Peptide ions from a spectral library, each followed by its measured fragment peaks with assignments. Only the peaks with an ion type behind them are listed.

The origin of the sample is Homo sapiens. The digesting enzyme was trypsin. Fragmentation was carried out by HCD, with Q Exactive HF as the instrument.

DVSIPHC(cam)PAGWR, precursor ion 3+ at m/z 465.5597
pk 110.072 0.12 H immonium;
pk 133.044 0.01 C(cam) immonium;
pk 141.102 0.02 int. PA-CO;
pk 159.092 0.02 W immonium;
pk 169.097 0.06 int. PA;
pk 173.129 0.23 int. SI-CO;
pk 175.119 0.05 y1;
pk 183.113 0.03 int. SI-H2O;
pk 187.108 1.00 a2;
pk 201.124 0.14 int. SI;
pk 207.124 0.08 int. PH-CO;
pk 215.103 0.12 b2;
pk 235.119 0.52 int. PH;
pk 270.102 0.01 int. HC(cam)-CO;
pk 284.124 0.06 b3-H2O;
pk 298.097 0.09 int. HC(cam);
pk 302.134 0.01 b3;
pk 395.150 0.10 int. PHC(cam);
pk 418.220 0.03 y3;
pk 442.204 0.19 y7^2+;
pk 489.258 0.03 y4;
pk 490.730 0.22 y8^2+;
pk 569.283 0.02 y5-NH3;
pk 586.310 0.43 y5;
pk 729.316 0.02 y6-NH3;
pk 746.341 0.38 y6;
pk 883.398 0.07 y7;
pk 980.453 0.13 y8
Probability correct: 99%

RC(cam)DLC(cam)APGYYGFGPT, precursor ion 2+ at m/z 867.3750
pk 120.081 0.27 F immonium;
pk 127.087 0.23 int. PG-CO;
pk 136.076 0.24 Y immonium;
pk 155.082 0.38 int. PG;
pk 199.108 0.21 y2-H2O;
pk 217.119 1.00 y2;
pk 226.121 0.04 int. APG;
pk 256.129 0.42 y3-H2O;
pk 274.140 0.31 y3;
pk 318.145 0.05 int. PGY;
pk 432.165 0.07 b3;
pk 460.223 0.04 y5-H2O;
pk 481.207 0.05 int. PGYY;
pk 705.281 0.09 b5;
pk 748.326 0.38 a6;
pk 776.321 0.39 b6;
pk 930.388 0.07 b8;
pk 958.436 0.06 y9;
pk 1065.455 0.17 a9;
pk 1093.460 0.09 b9;
pk 1313.539 0.22 b11;
pk 1460.598 0.07 b12;
pk 1489.633 0.07 a13;
pk 1517.621 0.07 b13;
pk 1518.637 0.07 b13 isotope
Probability correct: 99%

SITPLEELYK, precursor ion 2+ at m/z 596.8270
pk 102.055 0.02 E immonium;
pk 129.103 0.08 y1-H2O;
pk 130.086 0.09 y1-NH3;
pk 136.076 0.08 Y immonium;
pk 147.113 0.13 y1;
pk 171.113 0.07 int. TP-CO;
pk 173.129 1.00 a2;
pk 181.097 0.02 int. TP-H2O;
pk 183.150 0.11 int. PL-CO;
pk 187.144 0.46 int. IT-CO;
pk 199.108 0.03 int. TP;
pk 201.123 0.46 b2;
pk 211.144 0.06 int. PL;
pk 215.139 0.10 int. IT;
pk 231.098 0.02 int. EE-CO;
pk 243.134 0.03 int. LE;
pk 259.093 0.01 int. EE;
pk 302.171 0.09 b3;
pk 310.177 0.09 y2;
pk 340.187 0.07 int. PLE;
pk 354.166 0.01 int. LEE-H2O;
pk 372.177 0.05 int. LEE;
pk 423.260 0.06 y3;
pk 441.233 0.03 int. TPLE;
pk 446.245 0.19 y7^2+;
pk 469.229 0.13 int. PLEE;
pk 496.768 0.02 y8^2+;
pk 552.305 0.08 y4;
pk 582.315 0.11 int. PLEEL;
pk 681.348 0.08 y5;
pk 794.433 0.13 y6;
pk 891.482 0.24 y7;
pk 992.534 0.11 y8
Probability correct: 99%

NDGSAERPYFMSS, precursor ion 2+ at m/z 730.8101
pk 102.056 0.10 E immonium;
pk 104.053 0.72 M immonium;
pk 106.050 0.14 y1;
pk 120.081 1.00 F immonium;
pk 136.076 0.51 Y immonium;
pk 175.071 0.43 y2-H2O;
pk 191.086 0.14 int. MS-CO;
pk 193.082 0.84 y2;
pk 202.082 0.29 a2;
pk 213.051 0.12 b2-NH3;
pk 219.080 0.17 int. MS;
pk 230.077 0.77 b2;
pk 261.123 0.11 int. PY;
pk 287.099 0.12 b3;
pk 408.192 0.11 int. PYF;
pk 990.428 0.40 b9;
pk 1087.489 0.14 y9;
pk 1109.499 0.35 a10;
pk 1137.493 0.39 b10;
pk 1231.529 0.29 y11;
pk 1268.534 0.15 b11
Probability correct: 99%

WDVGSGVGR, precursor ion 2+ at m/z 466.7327
pk 112.087 0.04 R-NH3 immonium;
pk 158.092 0.06 y1-NH3;
pk 159.092 0.94 W immonium;
pk 175.119 0.29 y1;
pk 215.114 0.06 y2-NH3;
pk 232.140 0.11 y2;
pk 274.120 0.05 a2;
pk 302.113 0.42 b2;
pk 388.230 0.15 y4;
pk 458.220 0.08 parent-NH3^2+;
pk 475.263 0.20 y5;
pk 532.284 1.00 y6;
pk 631.352 0.88 y7;
pk 746.379 0.61 y8
Probability correct: 99%